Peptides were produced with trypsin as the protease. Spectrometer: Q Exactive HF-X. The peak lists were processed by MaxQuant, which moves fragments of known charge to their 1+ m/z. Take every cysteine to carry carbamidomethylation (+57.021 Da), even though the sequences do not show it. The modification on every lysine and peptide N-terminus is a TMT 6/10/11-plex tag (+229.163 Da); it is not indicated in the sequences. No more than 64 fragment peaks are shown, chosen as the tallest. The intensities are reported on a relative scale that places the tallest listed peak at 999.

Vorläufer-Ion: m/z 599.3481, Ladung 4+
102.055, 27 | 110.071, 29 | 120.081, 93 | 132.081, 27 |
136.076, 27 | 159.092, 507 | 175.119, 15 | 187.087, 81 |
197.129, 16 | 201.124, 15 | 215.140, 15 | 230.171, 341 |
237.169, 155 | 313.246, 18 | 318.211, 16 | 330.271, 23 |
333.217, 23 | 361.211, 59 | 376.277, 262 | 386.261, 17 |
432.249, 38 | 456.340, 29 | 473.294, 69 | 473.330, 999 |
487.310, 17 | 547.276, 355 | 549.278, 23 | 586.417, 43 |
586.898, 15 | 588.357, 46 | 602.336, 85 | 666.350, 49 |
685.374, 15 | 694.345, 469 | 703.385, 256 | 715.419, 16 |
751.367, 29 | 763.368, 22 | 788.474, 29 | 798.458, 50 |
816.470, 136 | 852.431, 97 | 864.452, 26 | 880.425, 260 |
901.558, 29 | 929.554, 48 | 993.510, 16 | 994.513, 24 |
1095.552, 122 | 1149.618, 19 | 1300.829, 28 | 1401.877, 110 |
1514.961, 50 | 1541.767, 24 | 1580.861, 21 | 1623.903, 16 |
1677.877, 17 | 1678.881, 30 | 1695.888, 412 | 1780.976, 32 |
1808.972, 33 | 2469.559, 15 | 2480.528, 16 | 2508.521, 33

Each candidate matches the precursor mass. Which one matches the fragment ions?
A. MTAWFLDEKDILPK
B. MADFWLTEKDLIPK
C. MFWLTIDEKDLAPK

Answer: B (MADFWLTEKDLIPK).

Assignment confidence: very high, 99%
Annotation: 102.055: Imm-E | 120.081: Imm-F | 159.092: Imm-W | 197.129: internal LT-H2O | 215.140: internal LT | 230.171: tag ion | 237.169: y2²⁺ | 333.217: a1 | 361.211: b1 | 376.277: y1 | 432.249: b2 | 473.294: internal KD | 473.330: y2 | 487.310: internal EK | 547.276: b3 | 586.417: y3 | 588.357: internal TEK | 602.336: internal EKD | 666.350: a4 | 694.345: b4 | 703.385: internal TEKD | 715.419: internal EKDL | 852.431: a5 | 880.425: b5 | 993.510: b6 | 1300.829: y7 | 1401.877: y8 | 1514.961: y9 | 1580.861: b9 | 1677.877: b10-H2O | 1678.881: b10-H2O isotope | 1695.888: b10 | 1780.976: a11 | 1808.972: b11